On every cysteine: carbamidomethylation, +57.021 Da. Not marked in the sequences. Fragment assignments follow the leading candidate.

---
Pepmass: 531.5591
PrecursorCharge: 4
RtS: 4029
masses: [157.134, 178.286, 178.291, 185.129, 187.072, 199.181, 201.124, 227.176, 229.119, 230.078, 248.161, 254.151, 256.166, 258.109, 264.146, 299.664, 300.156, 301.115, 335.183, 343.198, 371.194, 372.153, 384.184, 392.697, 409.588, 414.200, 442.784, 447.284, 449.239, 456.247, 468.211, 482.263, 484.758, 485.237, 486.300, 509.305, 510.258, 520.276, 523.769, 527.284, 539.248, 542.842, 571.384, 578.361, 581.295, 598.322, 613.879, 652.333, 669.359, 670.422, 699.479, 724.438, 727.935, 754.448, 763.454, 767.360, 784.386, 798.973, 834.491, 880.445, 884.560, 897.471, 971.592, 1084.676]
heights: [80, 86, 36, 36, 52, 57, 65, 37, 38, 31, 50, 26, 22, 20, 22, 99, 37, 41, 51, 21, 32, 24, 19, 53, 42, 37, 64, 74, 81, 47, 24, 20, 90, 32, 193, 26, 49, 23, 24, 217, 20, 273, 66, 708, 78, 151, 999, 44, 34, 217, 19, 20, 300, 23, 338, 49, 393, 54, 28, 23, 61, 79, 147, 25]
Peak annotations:
y2 +TK	248.161
y5 +PLI	571.384
y6 +K	699.479
y8 +GQ	884.560
y8^2	442.784
y9 +S	971.592
y9^2	486.300
y10 +I	1084.676
y10^2	542.842
y11^2 +A	578.361
y12^2 +A	613.879
y12^3	409.588
y13^2 +L	670.422
y13^3	447.284
y14^2 +D	727.935
y15^2 +A	763.454
y15^3	509.305
y16^2 +A	798.973
y17^2 +A	834.491
b2 +LL	227.176
b4 +DN	456.247
b5 +A	527.284
b6 +A	598.322
b7 +A	669.359
b8 +D	784.386
b9 +L	897.471
y15-H2O^2	754.448
b5-NH3	510.258
b6-NH3	581.295
b7-NH3	652.333
b8-NH3	767.360
b9-NH3	880.445
a2	199.181
int LA-CO	157.134
int LA	185.129
int AD	187.072
int IS	201.124
int LD	229.119
int DN	230.078
int LAA	256.166
int AAD	258.109
int ADL	300.156
int DNA	301.115
int AAIS	343.198
int AADL	371.194
int DNAA	372.153
int LDNA	414.200
Top candidate: LLDNAAADLAAISGQKPLITK
Certainty: confident, 99%
Modifications: none | Monoisotopic mass: 2122.1998 Da | Matched intensity: 88% | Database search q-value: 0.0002 | Protein match: Large ribosomal subunit protein uL5 (rplE, P62401) | Residues: 49-69 | Protein's organism: Escherichia coli | Neutral mass: 2122.207 Da

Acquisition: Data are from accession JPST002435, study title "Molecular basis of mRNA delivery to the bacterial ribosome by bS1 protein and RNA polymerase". The sample was sourced from Escherichia coli. Sample details: fraction: peptide SEC fraction 8. Cleavage enzyme: trypsin. Instrument: Orbitrap Fusion Lumos (fragmentation by HCD).